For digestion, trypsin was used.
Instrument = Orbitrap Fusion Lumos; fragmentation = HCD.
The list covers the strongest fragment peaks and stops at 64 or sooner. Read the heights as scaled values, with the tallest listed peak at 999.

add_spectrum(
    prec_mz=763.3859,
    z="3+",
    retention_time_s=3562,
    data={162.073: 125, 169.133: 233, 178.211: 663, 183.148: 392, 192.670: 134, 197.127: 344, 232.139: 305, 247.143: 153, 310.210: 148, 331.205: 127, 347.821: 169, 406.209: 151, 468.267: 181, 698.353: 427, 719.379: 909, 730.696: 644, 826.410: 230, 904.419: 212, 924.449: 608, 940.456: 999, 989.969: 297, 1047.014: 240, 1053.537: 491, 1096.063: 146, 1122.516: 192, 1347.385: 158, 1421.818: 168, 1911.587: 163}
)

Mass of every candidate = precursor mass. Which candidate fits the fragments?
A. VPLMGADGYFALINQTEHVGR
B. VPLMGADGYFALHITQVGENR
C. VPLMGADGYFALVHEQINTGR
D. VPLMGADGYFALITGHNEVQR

VPLMGADGYFALINQTEHVGR, option A. Matched b and y fragment ions: 13 for A, 7 for B, 8 for C and 8 for D.

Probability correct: 99%
Marked peaks: 940.456 -> y8, 924.449 -> y17++, 1053.537 -> y9, 698.353 -> y6, 197.127 -> b2, 232.139 -> y2, 989.969 -> y18++, 169.133 -> a2, 826.410 -> y7, 904.419 -> b9, 1122.516 -> b11, 468.267 -> y4, 310.210 -> b3, 331.205 -> y3